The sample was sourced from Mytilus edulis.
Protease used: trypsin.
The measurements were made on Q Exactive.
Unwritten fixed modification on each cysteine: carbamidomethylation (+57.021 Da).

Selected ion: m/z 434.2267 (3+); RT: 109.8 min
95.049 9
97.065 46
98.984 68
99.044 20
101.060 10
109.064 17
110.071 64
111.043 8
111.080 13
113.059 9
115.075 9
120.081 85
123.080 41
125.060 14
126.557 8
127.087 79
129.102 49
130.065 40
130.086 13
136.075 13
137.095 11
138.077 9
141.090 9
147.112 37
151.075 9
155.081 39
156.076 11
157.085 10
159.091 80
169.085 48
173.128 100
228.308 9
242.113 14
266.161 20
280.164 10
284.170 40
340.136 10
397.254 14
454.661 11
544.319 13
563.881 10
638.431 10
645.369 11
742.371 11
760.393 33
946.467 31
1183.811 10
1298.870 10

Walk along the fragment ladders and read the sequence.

The neutral mass calculated from the precursor m/z 434.2267 and charge 3+ is 1299.658 Da.

The y series is read from the C-terminus and starts from water plus a proton (19.018):
y1 147.112: +128.094 = K
y2 284.170: +137.058 = H
y3 397.254: +113.084 = L/I
y4 544.319: +147.065 = F
y5 645.369: +101.050 = T
y6 760.393: +115.024 = D
y7 946.467: +186.074 = W
Subtracting the last y ion from MH+: 354.20 = unidentified residues

b series, read from the N-terminus, starting from a proton (1.007):
b2 155.081: +154.074 = a gap that fits G + P (order open)
b3 242.113: +87.032 = S

Across the two ladders, b 242.113 to the complement of y 946.467: 113.09 = L/I

Sequence with mass gaps: [154.074 Da]SLWDTFLHK. Read L as L or I.

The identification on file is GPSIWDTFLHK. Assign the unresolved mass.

154.074: GP, 154.074 by calculation
Its calculated mass is 1299.661 Da, and the precursor gives 1299.658.

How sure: 99%
Peaks accounted for: 147.112 y1 | 284.170 y2 | 397.254 y3 | 544.319 y4 | 645.369 y5 | 760.393 y6 | 946.467 y7 | 155.081 b2 | 242.113 b3 | 129.102 y1-H2O | 130.086 y1-NH3 | 266.161 y2-H2O | 127.087 a2 | 110.071 immonium H | 120.081 immonium F | 159.091 immonium W